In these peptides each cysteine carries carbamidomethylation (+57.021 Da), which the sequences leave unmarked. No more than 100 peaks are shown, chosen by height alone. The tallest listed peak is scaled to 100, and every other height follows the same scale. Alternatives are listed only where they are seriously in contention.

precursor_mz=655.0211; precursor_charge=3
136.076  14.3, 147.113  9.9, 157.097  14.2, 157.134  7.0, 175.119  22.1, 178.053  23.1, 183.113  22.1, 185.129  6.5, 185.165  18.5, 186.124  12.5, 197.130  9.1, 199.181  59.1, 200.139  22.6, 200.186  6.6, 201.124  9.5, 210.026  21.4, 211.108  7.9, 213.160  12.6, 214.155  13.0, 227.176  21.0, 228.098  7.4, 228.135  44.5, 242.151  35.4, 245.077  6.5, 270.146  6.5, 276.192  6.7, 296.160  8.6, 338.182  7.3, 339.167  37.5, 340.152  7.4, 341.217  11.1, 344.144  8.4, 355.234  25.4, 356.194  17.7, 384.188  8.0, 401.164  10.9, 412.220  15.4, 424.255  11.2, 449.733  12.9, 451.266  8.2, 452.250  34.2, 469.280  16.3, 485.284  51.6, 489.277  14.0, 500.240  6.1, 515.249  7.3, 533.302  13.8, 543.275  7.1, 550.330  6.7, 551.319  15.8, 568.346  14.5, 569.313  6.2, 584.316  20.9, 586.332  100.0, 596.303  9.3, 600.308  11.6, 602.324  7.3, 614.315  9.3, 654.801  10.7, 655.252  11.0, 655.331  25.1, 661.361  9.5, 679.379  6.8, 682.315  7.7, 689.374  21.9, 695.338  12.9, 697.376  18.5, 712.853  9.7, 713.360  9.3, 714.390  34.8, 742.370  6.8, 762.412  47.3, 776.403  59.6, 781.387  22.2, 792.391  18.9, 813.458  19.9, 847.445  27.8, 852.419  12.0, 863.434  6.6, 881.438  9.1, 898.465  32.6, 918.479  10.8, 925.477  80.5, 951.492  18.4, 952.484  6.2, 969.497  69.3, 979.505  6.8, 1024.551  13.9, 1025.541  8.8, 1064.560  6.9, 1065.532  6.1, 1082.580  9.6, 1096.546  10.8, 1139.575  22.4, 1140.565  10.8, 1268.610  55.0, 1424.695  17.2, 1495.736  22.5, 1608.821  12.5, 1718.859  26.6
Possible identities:
  LQRSTVGGVFAAWRSEAK, 0.99
Chemical formula: C87H139N27O25 | Error: -1.1 ppm | Cleavages seen: 7 of 17 | Source protein: Sfi1 spindle body domain-containing protein (CHLRE_09g404500v5, A0A2K3DCL1) | Residues: 1482-1499 | Protein's organism: Chlamydomonas reinhardtii | Measured neutral mass: 1962.041 Da
What each peak is:
m/z 586.332: b5
m/z 776.403: y6
m/z 485.284: b4
m/z 242.151: b2
m/z 847.445: y7
m/z 200.139: y2-H2O
m/z 689.374: y13++
m/z 214.155: a2
m/z 918.479: y8
m/z 147.113: y1
m/z 201.124: y2-NH3
m/z 602.324: y11-H2O++

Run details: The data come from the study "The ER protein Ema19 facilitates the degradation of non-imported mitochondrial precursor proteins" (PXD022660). Organisms in this study: Chlamydomonas reinhardtii and Saccharomyces cerevisiae. The sample: material: cell lysate; medium: full medium with 2% glucose; extract: GFP-Trap co-immunoprecipitation, on-bead tryptic digest. Proteins were digested with trypsin. Data were collected on Q Exactive HF. Note that fragments of known charge are reported as if singly charged.